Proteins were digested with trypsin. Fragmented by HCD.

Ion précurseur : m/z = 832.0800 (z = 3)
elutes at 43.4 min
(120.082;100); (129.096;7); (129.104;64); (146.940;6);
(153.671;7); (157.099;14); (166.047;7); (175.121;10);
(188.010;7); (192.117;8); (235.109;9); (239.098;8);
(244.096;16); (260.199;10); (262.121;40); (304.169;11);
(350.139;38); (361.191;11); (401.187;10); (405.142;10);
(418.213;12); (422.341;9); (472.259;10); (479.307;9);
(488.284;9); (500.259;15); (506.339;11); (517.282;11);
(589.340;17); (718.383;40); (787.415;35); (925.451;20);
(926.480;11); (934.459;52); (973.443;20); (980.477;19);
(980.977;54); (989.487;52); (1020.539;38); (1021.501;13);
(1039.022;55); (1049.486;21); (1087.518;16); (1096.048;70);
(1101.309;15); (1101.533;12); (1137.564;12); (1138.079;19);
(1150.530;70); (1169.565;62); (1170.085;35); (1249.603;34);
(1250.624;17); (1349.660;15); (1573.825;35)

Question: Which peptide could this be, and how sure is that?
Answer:
1. GVFNVQM[Oxidation]EPKVVTDTDETELAR: 99%

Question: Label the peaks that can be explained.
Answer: 175.121 (y1) | 488.284 (y4) | 589.340 (y5) | 718.383 (y6) | 934.459 (y8) | 1049.486 (y9) | 1150.530 (y10) | 1249.603 (y11) | 1573.825 (y14) | 787.415 (y14++) | 925.451 (y16++) | 989.487 (y17++) | 1039.022 (y18++) | 1096.048 (y19++) | 157.099 (b2) | 304.169 (b3) | 418.213 (b4) | 517.282 (b5) | 980.477 (y17-H2O++) | 980.977 (y17-NH3++) | 401.187 (b4-NH3) | 500.259 (b5-NH3) | 129.104 (a2) | 262.121 (int. FN) | 361.191 (int. VFN) | 120.082 (immonium F)

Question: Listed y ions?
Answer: y1, y4, y5, y6, y8, y9, y10, y11, y14, y16, y17, y18 and y19.

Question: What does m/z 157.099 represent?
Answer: The ion observed at m/z 157.099 is b2. It represents the first 2 residues (GV), charge 1+.

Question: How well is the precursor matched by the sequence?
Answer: A theoretical m/z of 832.0758 puts the error at +5.0 ppm.

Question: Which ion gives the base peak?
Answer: The peak at m/z 120.082 comes from immonium F, that is, the immonium ion of phenylalanine.